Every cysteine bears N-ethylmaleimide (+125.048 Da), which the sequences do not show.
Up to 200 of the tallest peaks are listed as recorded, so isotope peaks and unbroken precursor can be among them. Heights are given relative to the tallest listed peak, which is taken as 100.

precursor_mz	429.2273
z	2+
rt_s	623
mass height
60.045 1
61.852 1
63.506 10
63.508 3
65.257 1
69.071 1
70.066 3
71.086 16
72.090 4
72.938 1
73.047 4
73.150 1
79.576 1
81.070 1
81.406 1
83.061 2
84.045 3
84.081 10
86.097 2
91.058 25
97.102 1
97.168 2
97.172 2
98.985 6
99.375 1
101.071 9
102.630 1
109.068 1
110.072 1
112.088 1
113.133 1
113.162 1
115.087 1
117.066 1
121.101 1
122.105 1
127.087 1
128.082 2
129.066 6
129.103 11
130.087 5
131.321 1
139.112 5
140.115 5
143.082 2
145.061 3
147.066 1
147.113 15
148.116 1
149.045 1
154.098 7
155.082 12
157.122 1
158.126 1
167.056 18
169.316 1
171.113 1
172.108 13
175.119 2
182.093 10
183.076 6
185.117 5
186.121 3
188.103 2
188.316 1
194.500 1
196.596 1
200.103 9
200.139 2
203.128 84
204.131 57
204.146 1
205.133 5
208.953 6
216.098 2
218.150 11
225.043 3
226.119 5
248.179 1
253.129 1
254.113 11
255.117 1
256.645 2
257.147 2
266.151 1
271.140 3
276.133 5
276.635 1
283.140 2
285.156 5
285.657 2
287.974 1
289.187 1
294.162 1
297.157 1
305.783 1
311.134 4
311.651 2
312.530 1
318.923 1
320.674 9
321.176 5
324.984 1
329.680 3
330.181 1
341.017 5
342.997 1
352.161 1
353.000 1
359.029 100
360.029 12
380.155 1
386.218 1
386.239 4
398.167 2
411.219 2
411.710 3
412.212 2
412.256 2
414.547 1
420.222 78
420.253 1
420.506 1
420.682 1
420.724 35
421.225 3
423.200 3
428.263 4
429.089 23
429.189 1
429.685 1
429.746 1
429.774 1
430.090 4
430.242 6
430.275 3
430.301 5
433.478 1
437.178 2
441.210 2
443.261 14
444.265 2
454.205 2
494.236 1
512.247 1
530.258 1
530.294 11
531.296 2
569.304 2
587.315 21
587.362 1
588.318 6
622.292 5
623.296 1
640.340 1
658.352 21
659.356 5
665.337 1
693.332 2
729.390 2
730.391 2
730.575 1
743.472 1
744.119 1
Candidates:
  QAAGSGPAAK	99%
Theoretical neutral mass: 856.4403 Da; Precursor mass error: -0.3 ppm; Explained intensity: 40%; Bonds covered: 9 of 9; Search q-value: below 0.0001; Protein: Vinculin (Vinc, O46037); Position in protein: 446-455; Species: Drosophila melanogaster; Observed mass: 856.440 Da; Order not fixed by the main ion series: none
Fragment matches: 147.113 y1, 218.150 y2, 289.187 y3, 386.239 y4, 443.261 y5, 530.294 y6, 587.315 y7, 294.162 y7(2+), 658.352 y8, 329.680 y8(2+), 729.390 y9, 200.103 b2, 271.140 b3, 129.103 y1-H2O, 130.087 y1-NH3, 200.139 y2-H2O, 256.645 y6-H2O(2+), 569.304 y7-H2O, 285.156 y7-H2O(2+), 640.340 y8-H2O, 320.674 y8-H2O(2+), 182.093 b2-H2O, 183.076 b2-NH3, 253.129 b3-H2O, 254.113 b3-NH3, 311.134 b4-NH3, 398.167 b5-NH3, 454.205 b6-H2O, 622.292 b8-H2O, 693.332 b9-H2O, 101.071 a1, 172.108 a2, 420.222 precursor-H2O(2+), 115.087 int AA-CO, 117.066 int GS-CO, 127.087 int GP-CO, 129.066 int AG, 143.082 int AA, 145.061 int GS, 155.082 int GP, 216.098 int AGS, 226.119 int GPA, 297.157 int GPAA, 60.045 imm(S), 70.066 imm(P), 84.045 imm(Q-NH3), 84.081 imm(K-NH3), 148.116 y1 13C, 255.117 b3-NH3 13C, 285.657 y7-H2O(2+) 13C, 321.176 y8-H2O(2+) 13C, 330.181 y8(2+) 13C, 444.265 y5 13C, 531.296 y6 13C, 588.318 y7 13C, 623.296 b8-H2O 13C, 659.356 y8 13C, 730.391 y9 13C

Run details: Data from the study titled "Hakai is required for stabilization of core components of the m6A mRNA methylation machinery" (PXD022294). Sample: Drosophila melanogaster. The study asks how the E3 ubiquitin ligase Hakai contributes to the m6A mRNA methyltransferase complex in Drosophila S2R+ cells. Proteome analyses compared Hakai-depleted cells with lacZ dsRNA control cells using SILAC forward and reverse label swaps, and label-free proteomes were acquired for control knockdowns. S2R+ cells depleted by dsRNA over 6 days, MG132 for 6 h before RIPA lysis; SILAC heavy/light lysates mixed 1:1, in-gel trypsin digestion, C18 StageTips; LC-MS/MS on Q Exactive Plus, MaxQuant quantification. Conditions of this sample: strain: S2R+; material: cells; genotype: control knockdown (lacZ dsRNA). Enzyme used for proteolysis: trypsin. Precursors were fragmented using HCD; instrument: Q Exactive Plus.